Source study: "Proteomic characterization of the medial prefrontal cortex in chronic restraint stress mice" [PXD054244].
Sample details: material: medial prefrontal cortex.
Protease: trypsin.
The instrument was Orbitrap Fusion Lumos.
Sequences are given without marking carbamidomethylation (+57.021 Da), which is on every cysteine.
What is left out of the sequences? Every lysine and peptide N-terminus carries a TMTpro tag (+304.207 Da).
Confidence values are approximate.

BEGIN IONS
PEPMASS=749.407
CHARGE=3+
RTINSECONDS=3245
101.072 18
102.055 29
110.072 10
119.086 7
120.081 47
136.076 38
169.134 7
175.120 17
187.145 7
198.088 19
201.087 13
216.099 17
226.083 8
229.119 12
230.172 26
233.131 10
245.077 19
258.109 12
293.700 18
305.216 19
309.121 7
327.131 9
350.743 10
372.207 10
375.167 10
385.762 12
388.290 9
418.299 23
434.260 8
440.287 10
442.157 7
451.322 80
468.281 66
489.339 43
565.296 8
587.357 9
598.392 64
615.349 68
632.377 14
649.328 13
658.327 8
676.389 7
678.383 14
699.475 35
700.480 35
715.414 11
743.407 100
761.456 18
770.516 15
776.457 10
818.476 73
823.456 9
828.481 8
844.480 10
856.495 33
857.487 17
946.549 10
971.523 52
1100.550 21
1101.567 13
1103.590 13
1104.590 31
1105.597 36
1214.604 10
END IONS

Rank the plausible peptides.
YFQLDENTIGYFK (prob. 0.99)

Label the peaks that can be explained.
b3 743.407, y1 451.322, y4 818.476, b2 615.349, b1 468.281, y2 598.392, b5 971.523, immonium F 120.081, immonium Y 136.076, b4 856.495, immonium E 102.055, int(DE) 245.077, int(NT-H2O) 198.088, whole tag 305.216, y3 761.456, immonium Q 101.072, int(NT) 216.099, int(LD) 229.119, a3 715.414, b7 1214.604, a1 440.287, a2 587.357